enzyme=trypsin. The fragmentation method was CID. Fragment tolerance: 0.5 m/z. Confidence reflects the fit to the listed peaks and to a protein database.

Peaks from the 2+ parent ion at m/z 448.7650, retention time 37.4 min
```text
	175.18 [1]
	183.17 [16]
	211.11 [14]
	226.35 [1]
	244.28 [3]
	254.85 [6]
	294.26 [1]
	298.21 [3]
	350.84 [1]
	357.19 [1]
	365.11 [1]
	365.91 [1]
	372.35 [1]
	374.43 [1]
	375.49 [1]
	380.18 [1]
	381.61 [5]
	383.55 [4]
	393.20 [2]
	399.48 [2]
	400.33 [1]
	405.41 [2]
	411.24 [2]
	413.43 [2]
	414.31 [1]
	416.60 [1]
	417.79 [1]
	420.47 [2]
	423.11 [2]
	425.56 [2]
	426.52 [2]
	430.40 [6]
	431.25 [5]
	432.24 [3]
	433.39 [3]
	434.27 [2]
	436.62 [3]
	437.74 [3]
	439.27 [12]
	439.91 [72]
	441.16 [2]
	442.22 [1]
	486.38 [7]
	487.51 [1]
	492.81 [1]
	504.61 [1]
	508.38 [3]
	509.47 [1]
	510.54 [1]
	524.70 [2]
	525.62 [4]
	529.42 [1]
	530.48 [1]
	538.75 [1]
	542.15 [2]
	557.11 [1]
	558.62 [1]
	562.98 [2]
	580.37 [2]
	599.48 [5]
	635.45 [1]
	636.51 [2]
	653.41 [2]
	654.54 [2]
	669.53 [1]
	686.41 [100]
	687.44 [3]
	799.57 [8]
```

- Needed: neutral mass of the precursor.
  895.515 Da, i.e. (m/z − 1.00728) × 2.

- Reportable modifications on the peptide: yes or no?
  No, none to report.

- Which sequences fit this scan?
  PLSLNQPK
How sure: very strong, 99%
Competing matches: -

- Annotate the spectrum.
  183.17 a(2), 211.11 b(2), 244.28 y(2), 298.21 b(3), 439.91 precursor-H2O^2+, 486.38 y(4), 487.51 y(4) 13C, 508.38 b(5)-NH3, 509.47 b(5)-NH3 13C, 599.48 y(5), 636.51 b(6)-NH3, 686.41 y(6), 687.44 y(6) 13C, 799.57 y(7)

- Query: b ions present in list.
  b2 and b3.

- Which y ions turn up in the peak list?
  y2, y4, y5, y6 and y7.

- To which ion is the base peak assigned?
  Ion y(6) is the peak at m/z 686.41: the last 6 residues (SLNQPK), charge 1+.

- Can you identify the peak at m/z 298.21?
  mz=298.21; ion=b(3); description=the first 3 residues (PLS), charge 1+